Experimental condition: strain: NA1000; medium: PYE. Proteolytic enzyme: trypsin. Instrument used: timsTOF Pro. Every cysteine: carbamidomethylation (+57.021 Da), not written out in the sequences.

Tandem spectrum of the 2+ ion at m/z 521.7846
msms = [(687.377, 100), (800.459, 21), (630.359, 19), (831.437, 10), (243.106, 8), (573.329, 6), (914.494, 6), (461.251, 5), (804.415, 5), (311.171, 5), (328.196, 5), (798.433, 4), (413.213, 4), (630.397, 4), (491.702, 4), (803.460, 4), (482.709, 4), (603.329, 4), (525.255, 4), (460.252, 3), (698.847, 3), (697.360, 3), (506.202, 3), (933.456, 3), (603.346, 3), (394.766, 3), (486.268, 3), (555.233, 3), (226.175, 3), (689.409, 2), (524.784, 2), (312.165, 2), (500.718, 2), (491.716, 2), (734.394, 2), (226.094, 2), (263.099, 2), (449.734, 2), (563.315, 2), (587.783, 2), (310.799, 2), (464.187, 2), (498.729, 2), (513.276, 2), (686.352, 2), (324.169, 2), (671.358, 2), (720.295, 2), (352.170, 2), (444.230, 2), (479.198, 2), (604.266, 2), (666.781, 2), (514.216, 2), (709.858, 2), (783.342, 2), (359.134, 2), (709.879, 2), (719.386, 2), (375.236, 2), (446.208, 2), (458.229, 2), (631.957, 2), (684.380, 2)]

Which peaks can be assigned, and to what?
460.252	y4
573.329	y5 +I
630.359	y6 +G
687.377	y7 +G
800.459	y8 +I
914.494	y9 +N
486.268	y10 2+ +G
243.106	b3 +AGN
413.213	b5 +IG
513.276	p-NH3 2+

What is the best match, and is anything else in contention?
AGNIGGIVADR
Chance of being right: 0.99

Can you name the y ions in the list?
y4, y5, y6, y7, y8, y9 and y10.